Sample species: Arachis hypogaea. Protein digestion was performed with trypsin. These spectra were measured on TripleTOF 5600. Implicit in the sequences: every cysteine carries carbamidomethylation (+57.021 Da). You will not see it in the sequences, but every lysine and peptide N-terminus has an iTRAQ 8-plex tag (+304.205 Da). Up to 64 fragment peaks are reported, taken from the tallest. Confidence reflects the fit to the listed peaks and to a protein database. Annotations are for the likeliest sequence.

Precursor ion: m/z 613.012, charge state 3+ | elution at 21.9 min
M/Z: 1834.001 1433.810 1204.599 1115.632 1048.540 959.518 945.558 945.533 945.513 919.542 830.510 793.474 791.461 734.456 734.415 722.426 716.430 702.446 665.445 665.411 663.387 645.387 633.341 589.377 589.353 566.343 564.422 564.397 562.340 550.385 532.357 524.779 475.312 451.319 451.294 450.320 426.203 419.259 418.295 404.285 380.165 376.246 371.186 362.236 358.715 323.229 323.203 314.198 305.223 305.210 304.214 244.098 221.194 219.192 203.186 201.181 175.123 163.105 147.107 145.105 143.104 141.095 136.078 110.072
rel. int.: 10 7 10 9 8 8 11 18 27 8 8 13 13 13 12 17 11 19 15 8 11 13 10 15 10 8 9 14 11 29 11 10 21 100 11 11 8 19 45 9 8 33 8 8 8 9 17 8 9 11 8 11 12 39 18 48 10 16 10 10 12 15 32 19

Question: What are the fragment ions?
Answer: 451.319 is y1 | 550.385 is y2 | 665.411 is y3 | 722.426 is y4 | 793.474 is y5 | 419.259 is b1 | 532.357 is b2 | 589.353 is b3 | 702.446 is b4 | 830.510 is b5 | 945.533 is b6 | 1115.632 is b8 | 244.098 is AGD internal | 305.210 is cleaved tag

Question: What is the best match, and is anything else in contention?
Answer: NLGLQDVAGDVK
Reliability: very high
Not ruled out: none